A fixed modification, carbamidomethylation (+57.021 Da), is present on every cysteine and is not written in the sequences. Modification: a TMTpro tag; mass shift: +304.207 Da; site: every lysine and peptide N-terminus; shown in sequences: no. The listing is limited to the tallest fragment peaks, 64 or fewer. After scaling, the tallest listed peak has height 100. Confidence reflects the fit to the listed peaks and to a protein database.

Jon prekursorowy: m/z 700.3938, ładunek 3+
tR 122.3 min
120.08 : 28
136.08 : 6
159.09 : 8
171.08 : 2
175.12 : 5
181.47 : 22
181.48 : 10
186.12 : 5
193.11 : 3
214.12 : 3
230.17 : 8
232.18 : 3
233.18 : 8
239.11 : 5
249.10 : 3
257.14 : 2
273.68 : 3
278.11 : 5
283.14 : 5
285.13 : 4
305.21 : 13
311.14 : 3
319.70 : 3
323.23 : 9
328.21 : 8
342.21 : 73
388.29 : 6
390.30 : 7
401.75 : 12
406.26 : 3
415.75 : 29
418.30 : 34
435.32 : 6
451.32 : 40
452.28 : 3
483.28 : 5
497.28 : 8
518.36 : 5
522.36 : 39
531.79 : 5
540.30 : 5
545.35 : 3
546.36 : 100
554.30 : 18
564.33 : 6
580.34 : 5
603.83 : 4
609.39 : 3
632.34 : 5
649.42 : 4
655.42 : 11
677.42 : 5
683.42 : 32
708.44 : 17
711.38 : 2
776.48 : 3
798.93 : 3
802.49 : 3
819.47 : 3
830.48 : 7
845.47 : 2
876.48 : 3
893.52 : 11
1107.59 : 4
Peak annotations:
| m/z | ion |
|---|---|
| 546.36 | b(2) |
| 342.21 | b(3)++ |
| 451.32 | y(1) |
| 522.36 | y(2) |
| 418.30 | b(1) |
| 683.42 | b(3) |
| 415.75 | b(4)++ |
| 120.08 | F immonium |
| 554.30 | b(6)++ |
| 708.44 | y(3) |
| 305.21 | cleaved tag |
| 893.52 | y(5) |
| 655.42 | a(3) |
| 497.28 | b(5)++ |
| 159.09 | W immonium |
| 390.30 | a(1) |
| 830.48 | b(4) |
| 136.08 | Y immonium |
| 518.36 | a(2) |
| 283.14 | internal-FY-CO |
| 186.12 | internal-NV-CO |
| 278.11 | internal-YN |
| 632.34 | b(8)++ |
| 603.83 | b(7)++ |
| 1107.59 | b(6) |
| 285.13 | internal-HF |
| 876.48 | y(5)-NH3 |
| 802.49 | a(4) |
| 819.47 | y(4)-NH3 |
| 311.14 | internal-FY |
| 214.12 | internal-NV |
| 257.14 | internal-HF-CO |
Best match: IQHFYNVGQWAK
Confidence: 0.99
Error: -0.6 ppm
Explained intensity: 75%
Backbone bonds with an ion: 11 of 11
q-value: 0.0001
Order not shown by the fragments: none

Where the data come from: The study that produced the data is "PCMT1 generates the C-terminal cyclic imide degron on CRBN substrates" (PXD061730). Species listed for the study: Homo sapiens and Mus musculus. Sample details: run type: fraction series; material: hippocampus; tmt channels: wild type and Crbn knockout mice (4 each); fraction: 14. Peptides were produced with trypsin as the protease. Acquisition: HCD on Orbitrap Eclipse.